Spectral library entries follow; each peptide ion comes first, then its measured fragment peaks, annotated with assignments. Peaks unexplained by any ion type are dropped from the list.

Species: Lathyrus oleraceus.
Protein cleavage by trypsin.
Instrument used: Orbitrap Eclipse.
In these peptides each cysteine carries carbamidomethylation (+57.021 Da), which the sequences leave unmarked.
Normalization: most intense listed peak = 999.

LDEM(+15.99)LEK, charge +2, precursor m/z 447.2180
84.080 (130) "immonium K-NH3"
86.096 (999) "immonium L/I"
102.055 (63) "immonium E"
129.102 (121) "y1-H2O"
130.086 (78) "y1-NH3"
147.113 (106) "y1"
201.123 (207) "a2"
229.118 (116) "b2"
258.146 (74) "y2-H2O"
276.155 (64) "y2"
389.239 (97) "y3"
392.112 (112) "internal DEM(+15.99)"
472.279 (57) "y4-CH4SO"
505.201 (52) "b4"
536.276 (69) "y4"
601.320 (150) "y5-CH4SO"
647.309 (70) "y5-H2O"
665.317 (135) "y5"
716.346 (411) "y6-CH4SO"
780.347 (352) "y6"
Certainty: 0.99

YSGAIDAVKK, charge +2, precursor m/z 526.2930
84.080 (174) "immonium K-NH3"
86.096 (71) "immonium L/I"
129.102 (493) "y1-H2O"
130.086 (88) "y1-NH3"
136.075 (999) "immonium Y"
147.112 (151) "y1"
223.108 (354) "a2"
233.092 (48) "b2-H2O"
251.103 (167) "b2"
275.208 (110) "y2"
290.114 (101) "b3-H2O"
351.168 (35) "a4"
374.277 (40) "y3"
379.164 (42) "b4"
401.247 (54) "y8 2+"
444.764 (124) "y9 2+"
445.315 (81) "y4"
560.344 (154) "y5"
673.428 (151) "y6"
744.466 (65) "y7"
801.489 (491) "y8"
888.520 (345) "y9"
Certainty: 0.99

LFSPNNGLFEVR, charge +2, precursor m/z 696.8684
120.080 (428) "immonium F"
175.118 (398) "y1"
233.164 (613) "a2"
261.159 (286) "b2"
274.186 (320) "y2"
348.191 (183) "b3"
523.275 (816) "y9 2+"
550.297 (310) "y4"
558.277 (226) "y10-NH3 2+"
566.791 (272) "y10 2+"
720.399 (407) "y6"
834.445 (497) "y7"
948.489 (396) "y8"
1045.541 (999) "y9"
1132.574 (698) "y10"
Certainty: 0.99

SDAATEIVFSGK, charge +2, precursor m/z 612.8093
129.102 (67) "y1-H2O"
175.071 (266) "a2"
203.066 (635) "b2"
204.134 (127) "y2"
231.098 (96) "internal TE"
246.109 (48) "a3"
256.093 (54) "b3-H2O"
274.104 (804) "b3"
291.167 (366) "y3"
317.146 (52) "a4"
327.131 (50) "b4-H2O"
344.182 (115) "internal TEI"
345.141 (132) "b4"
428.179 (76) "b5-H2O"
438.236 (618) "y4"
443.252 (65) "internal TEIV"
467.257 (134) "y9-H2O 2+"
502.775 (113) "y10-H2O 2+"
537.305 (473) "y5"
557.222 (95) "b6-H2O"
560.289 (51) "y11-H2O 2+"
603.805 (55) "parent-H2O 2+"
650.389 (454) "y6"
761.419 (61) "y7-H2O"
779.432 (457) "y7"
862.468 (56) "y8-H2O"
880.479 (999) "y8"
933.505 (112) "y9-H2O"
951.515 (486) "y9"
1004.540 (80) "y10-H2O"
1022.552 (305) "y10"
Certainty: 0.99

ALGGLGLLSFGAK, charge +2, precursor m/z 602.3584
86.096 (229) "immonium L/I"
120.081 (60) "immonium F"
129.102 (46) "y1-H2O"
147.113 (45) "y1"
157.133 (730) "a2"
185.128 (165) "b2"
200.139 (33) "y2-H2O"
218.150 (26) "y2"
228.134 (93) "internal LGG"
242.150 (62) "b3"
271.177 (64) "a4"
275.172 (110) "y3"
285.156 (31) "internal GGLG"
299.172 (186) "b4"
422.240 (149) "y4"
509.272 (298) "y5"
593.351 (32) "parent-H2O 2+"
622.355 (322) "y6"
735.439 (159) "y7"
792.460 (881) "y8"
905.543 (138) "y9"
962.564 (176) "y10"
1001.574 (32) "y11-H2O"
1019.586 (999) "y11"
Certainty: 0.99

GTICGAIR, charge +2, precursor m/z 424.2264
86.096 (770) "immonium L/I"
131.081 (98) "a2"
133.043 (52) "immonium C(cam)"
141.066 (36) "b2-H2O"
158.092 (33) "y1-NH3"
159.076 (45) "b2"
175.119 (179) "y1"
218.060 (24) "internal CG"
254.150 (109) "b3-H2O"
271.177 (57) "y2-NH3"
274.122 (24) "internal IC"
288.203 (31) "y2"
288.650 (47) "y5 2+"
289.097 (91) "internal CGA"
359.241 (38) "y3"
402.179 (32) "internal ICGA"
416.262 (477) "y4"
559.265 (59) "y5-NH3"
576.292 (999) "y5"
689.376 (280) "y6"
Certainty: 0.99